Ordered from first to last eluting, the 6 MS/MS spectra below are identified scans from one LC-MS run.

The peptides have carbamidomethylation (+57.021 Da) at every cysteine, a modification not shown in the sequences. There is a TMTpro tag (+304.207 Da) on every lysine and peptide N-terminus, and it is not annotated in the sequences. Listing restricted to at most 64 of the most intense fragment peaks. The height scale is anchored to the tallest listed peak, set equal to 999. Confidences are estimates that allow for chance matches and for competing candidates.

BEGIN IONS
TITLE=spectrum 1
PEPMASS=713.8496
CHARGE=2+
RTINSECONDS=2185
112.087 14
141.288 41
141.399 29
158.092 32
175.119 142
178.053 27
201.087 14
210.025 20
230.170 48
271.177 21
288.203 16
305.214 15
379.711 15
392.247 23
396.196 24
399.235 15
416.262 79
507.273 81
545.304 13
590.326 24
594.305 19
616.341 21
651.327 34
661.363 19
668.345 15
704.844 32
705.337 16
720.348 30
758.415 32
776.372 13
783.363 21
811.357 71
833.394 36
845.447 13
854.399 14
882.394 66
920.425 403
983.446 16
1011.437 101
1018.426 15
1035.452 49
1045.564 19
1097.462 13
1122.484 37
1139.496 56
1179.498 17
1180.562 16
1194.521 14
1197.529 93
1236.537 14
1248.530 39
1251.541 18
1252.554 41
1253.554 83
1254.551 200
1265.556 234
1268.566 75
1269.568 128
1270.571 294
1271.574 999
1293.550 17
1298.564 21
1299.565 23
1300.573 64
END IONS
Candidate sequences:
- SDSGCAEQLR (0.99)
Calculated monoisotopic mass: 1425.6843 Da
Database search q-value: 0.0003
Source protein: Phospholipid-transporting ATPase IF (Atp11b, Q6DFW5)
Taxon: Mus musculus
Interpreted peaks: 175.119 is y1 +R | 288.203 is y2 +L | 416.262 is y3 +Q | 545.304 is y4 +E | 616.341 is y5 +A | 776.372 is y6 +C | 833.394 is y7 +G | 920.425 is y8 +S | 1035.452 is y9 +D | 392.247 is b1 +S | 507.273 is b2 +D | 594.305 is b3 +S | 651.327 is b4 +G | 811.357 is b5 +C | 882.394 is b6 +A | 1011.437 is b7 +E | 1139.496 is b8 +Q | 158.092 is y1-NH3 | 271.177 is y2-NH3 | 399.235 is y3-NH3 | 1018.426 is y9-NH3 | 783.363 is a5 | 854.399 is a6 | 983.446 is a7 | 704.844 is precursor-H2O 2+ | 705.337 is precursor-NH3 2+ | 112.087 is imm R-NH3 | 305.214 is tag ion

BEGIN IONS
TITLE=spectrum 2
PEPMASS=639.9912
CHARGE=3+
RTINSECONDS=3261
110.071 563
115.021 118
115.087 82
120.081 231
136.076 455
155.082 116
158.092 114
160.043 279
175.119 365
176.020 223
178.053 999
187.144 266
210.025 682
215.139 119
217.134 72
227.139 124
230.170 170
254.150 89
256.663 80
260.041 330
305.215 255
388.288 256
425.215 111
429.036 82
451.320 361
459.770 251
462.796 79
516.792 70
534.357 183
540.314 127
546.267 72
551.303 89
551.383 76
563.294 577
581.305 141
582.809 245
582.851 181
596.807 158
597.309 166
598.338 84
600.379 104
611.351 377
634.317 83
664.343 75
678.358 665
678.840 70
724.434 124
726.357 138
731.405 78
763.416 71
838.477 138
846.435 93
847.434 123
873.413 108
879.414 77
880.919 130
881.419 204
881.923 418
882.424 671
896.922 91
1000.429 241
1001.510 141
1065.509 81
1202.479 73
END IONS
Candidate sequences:
- RGVVSDNCYPFSGR (0.90)
Calculated monoisotopic mass: 1916.9488 Da
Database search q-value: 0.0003
Source protein: Tubulointerstitial nephritis antigen-like (Tinagl1, Q99JR5)
Taxon: Mus musculus
Interpreted peaks: 175.119 is y1 +R | 563.294 is y5 | 726.357 is y6 +Y | 1000.429 is y8 +NC | 1202.479 is y10 +SD | 459.770 is b6 2+ | 516.792 is b7 2+ +N | 596.807 is b8 2+ +C | 158.092 is y1-NH3 | 546.267 is y5-NH3 | 600.379 is b3-NH3 | 634.317 is precursor-NH3 3+ | 120.081 is imm F | 136.076 is imm Y | 305.215 is tag ion | 597.309 is b8 2+ isotope

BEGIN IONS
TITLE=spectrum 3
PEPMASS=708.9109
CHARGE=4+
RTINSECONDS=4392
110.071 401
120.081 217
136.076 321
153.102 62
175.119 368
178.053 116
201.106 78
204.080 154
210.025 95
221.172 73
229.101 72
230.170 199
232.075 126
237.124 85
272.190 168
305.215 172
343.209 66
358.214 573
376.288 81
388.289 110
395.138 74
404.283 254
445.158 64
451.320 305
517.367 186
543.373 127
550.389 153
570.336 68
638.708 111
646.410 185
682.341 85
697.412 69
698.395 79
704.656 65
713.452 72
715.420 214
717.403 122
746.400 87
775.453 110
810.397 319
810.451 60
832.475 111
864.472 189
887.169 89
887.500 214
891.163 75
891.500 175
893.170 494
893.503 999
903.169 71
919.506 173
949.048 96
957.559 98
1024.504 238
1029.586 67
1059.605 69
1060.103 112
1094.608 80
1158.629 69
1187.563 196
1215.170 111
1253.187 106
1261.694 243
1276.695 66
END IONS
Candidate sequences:
- VIEEGSPAEKAGLLDGDRVLR (0.90)
Calculated monoisotopic mass: 2831.6002 Da
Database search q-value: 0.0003
Source protein: Na(+)/H(+) exchange regulatory cofactor NHE-RF3 (Pdzk1, Q9JIL4)
Taxon: Mus musculus
Interpreted peaks: 175.119 is y1 +R | 543.373 is y4 +RVL | 272.190 is y4 2+ | 715.420 is y6 +GD | 358.214 is y6 2+ | 957.559 is y15 2+ | 638.708 is y15 3+ | 1029.586 is y17 2+ +GS | 1158.629 is y19 2+ +EE | 1215.170 is y20 2+ +I | 810.451 is y20 3+ | 404.283 is b1 +V | 517.367 is b2 +I | 646.410 is b3 +E | 775.453 is b4 +E | 832.475 is b5 +G | 919.506 is b6 +S | 1059.605 is b15 2+ | 697.412 is y6-H2O | 698.395 is y6-NH3 | 949.048 is y15-NH3 2+ | 376.288 is a1 | 704.656 is precursor-NH3 4+ | 305.215 is tag ion | 1060.103 is b15 2+ isotope

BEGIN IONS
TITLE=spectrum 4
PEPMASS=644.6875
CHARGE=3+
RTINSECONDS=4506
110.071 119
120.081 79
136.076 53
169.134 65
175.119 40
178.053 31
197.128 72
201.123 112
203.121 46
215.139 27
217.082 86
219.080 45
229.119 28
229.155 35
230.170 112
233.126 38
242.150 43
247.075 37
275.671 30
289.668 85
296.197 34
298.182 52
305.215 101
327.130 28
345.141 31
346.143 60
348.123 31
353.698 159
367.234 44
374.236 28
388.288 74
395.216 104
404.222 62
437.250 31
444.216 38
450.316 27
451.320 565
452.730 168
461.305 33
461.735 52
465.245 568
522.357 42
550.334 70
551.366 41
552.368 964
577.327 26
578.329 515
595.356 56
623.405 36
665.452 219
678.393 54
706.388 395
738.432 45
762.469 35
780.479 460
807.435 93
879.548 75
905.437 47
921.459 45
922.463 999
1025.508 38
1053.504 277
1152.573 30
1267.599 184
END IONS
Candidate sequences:
- CLQTDMVDITK (0.99)
Calculated monoisotopic mass: 1931.0353 Da
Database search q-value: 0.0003
Source protein: N-acetyltransferase 8F1 (Nat8f1, Q9JIZ0)
Taxon: Mus musculus
Interpreted peaks: 451.320 is y1 +K | 552.368 is y2 +T | 665.452 is y3 +I | 780.479 is y4 +D | 879.548 is y5 +V | 465.245 is b1 +C | 578.329 is b2 +L | 706.388 is b3 +Q | 807.435 is b4 +T | 922.463 is b5 +D | 1053.504 is b6 +M | 1152.573 is b7 +V | 1267.599 is b8 +D | 762.469 is y4-H2O | 905.437 is b5-NH3 | 437.250 is a1 | 550.334 is a2 | 678.393 is a3 | 1025.508 is a6 | 197.128 is internal-IT-H2O | 201.123 is internal-DI-CO | 215.139 is internal-IT | 217.082 is internal-TD | 219.080 is internal-DM-CO | 229.119 is internal-DI | 242.150 is internal-LQ | 247.075 is internal-DM | 327.130 is internal-QTD-H2O | 345.141 is internal-QTD | 346.143 is internal-DMV | 348.123 is internal-TDM | 305.215 is tag ion

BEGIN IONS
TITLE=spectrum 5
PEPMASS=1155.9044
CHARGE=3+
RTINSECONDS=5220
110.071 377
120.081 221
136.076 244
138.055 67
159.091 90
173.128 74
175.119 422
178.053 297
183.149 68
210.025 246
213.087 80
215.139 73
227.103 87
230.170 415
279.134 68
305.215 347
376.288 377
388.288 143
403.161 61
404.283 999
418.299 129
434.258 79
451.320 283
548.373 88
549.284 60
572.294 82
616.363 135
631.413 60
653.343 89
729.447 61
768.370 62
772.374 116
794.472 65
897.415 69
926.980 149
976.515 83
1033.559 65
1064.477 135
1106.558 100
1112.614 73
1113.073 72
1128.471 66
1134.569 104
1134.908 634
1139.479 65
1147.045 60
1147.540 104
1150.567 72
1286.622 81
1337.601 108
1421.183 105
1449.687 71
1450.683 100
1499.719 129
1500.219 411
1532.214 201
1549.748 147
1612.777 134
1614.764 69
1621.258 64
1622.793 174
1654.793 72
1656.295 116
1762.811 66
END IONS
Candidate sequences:
- VPDITECKEGDVLCIYEAEM[+15.9949]QWR (0.90)
Calculated monoisotopic mass: 3464.6911 Da
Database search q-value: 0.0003
Source protein: NADH dehydrogenase [ubiquinone] 1 beta subcomplex subunit 10 (Ndufb10, Q9DCS9)
Taxon: Mus musculus
Interpreted peaks: 175.119 is y1 +R | 1128.471 is y8 | 404.283 is b1 +V | 616.363 is b3 +PD | 729.447 is b4 +I | 926.980 is b11 2+ | 976.515 is b12 2+ +V | 1113.073 is b14 2+ +LC | 572.294 is y4-CH4SO | 772.374 is y6-CH4SO | 1064.477 is y8-CH4SO | 1337.601 is y10-CH4SO | 1450.683 is y11-CH4SO | 1549.748 is y12-CH4SO | 376.288 is a1 | 1134.569 is precursor-CH4SO 3+ | 136.076 is imm Y | 159.091 is imm W | 305.215 is tag ion

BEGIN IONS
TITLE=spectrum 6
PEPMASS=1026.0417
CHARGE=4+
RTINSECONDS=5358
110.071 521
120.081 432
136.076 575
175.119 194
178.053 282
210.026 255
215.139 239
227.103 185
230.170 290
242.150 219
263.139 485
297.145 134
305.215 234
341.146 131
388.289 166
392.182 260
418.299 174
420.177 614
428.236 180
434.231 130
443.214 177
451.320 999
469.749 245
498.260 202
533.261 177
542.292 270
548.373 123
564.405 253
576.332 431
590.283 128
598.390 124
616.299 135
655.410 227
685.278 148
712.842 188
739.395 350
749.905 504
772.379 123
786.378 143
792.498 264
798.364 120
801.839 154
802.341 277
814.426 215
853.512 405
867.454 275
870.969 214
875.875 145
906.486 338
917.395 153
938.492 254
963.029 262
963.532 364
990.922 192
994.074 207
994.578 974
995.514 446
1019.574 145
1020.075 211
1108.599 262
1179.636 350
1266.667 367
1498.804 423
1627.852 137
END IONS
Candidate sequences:
- EAAYQAGLASPENSEQLIIALEPEAASIYCRK (0.90)
Calculated monoisotopic mass: 4100.1385 Da
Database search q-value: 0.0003
Source protein: Heat shock 70 kDa protein 12A (Hspa12a, Q8K0U4)
Taxon: Mus musculus
Interpreted peaks: 451.320 is y1 +K | 1498.804 is y10 | 749.905 is y10 2+ | 1627.852 is y11 +E | 814.426 is y11 2+ | 870.969 is y12 2+ +L | 906.486 is y13 2+ +A | 963.029 is y14 2+ +I | 1019.574 is y15 2+ +I | 576.332 is b3 +EAA | 739.395 is b4 +Y | 867.454 is b5 +Q | 938.492 is b6 +A | 995.514 is b7 +G | 1108.599 is b8 +L | 1179.636 is b9 +A | 1266.667 is b10 +S | 242.150 is internal-AGL | 341.146 is internal-PEN | 685.278 is internal-PENSEQ | 136.076 is imm Y | 305.215 is tag ion | 963.532 is y14 2+ isotope | 1020.075 is y15 2+ isotope

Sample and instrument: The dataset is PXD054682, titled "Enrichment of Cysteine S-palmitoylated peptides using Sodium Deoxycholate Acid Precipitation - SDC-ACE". The study's record names Acyrthosiphon pisum and Mus musculus. Conditions of this sample: material: tissue membrane protein fraction (pooled TMT mix of six tissues); tmt channels: kidney, heart, brain, liver, brown adipose tissue, white adipose tissue (2 replicates each), tissue mixture; extract: SDC-ACE enriched de-palmitoylated peptides; method: TMTpro labelling, high pH RP fractionation, Orbitrap Exploris 480, HCD; fraction: high pH fraction 05. Proteolysis: trypsin. Note that fragmentation was by HCD.